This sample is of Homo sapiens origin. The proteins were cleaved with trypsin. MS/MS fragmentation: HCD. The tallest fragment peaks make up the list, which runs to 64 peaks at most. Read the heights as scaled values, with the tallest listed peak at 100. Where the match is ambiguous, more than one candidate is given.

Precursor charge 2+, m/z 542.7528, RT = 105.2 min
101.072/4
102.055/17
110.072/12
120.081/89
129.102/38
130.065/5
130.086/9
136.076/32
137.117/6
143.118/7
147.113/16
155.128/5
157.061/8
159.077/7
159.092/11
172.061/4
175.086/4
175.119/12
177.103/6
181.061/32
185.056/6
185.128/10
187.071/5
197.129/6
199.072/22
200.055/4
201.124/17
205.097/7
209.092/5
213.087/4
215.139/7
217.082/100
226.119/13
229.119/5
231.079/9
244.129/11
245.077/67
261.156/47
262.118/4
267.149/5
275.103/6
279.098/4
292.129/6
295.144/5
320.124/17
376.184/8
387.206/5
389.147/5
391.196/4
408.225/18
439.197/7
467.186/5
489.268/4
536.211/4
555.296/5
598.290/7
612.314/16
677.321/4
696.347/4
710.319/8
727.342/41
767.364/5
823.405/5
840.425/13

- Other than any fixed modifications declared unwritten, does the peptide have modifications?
  Yes, the following: deamidation on N4.

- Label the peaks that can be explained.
  y1 147.11, y2 261.16, y3 408.23, y4 555.30, y5 612.31, y6 727.34, y7 840.43, b2 245.08, y1-18 129.10, y1-17 130.09, y2-17 244.13, y3-17 391.20, y6-17 710.32, y7-17 823.41, a2 217.08, internal-GF-28 177.10, internal-LN[+0.9840]-28 201.12, internal-GF 205.10, internal-LN[+0.9840] 229.12, internal-FN 262.12, internal-FF-28 267.15, internal-FF 295.14, internal-N[+0.9840]GF 320.12, immonium E 102.06, immonium F 120.08

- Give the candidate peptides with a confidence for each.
  1. DELN[+0.9840]GFFNK (firm, 99%)

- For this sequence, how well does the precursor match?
  With a calculated m/z of 542.7509, the error comes to +3.5 ppm.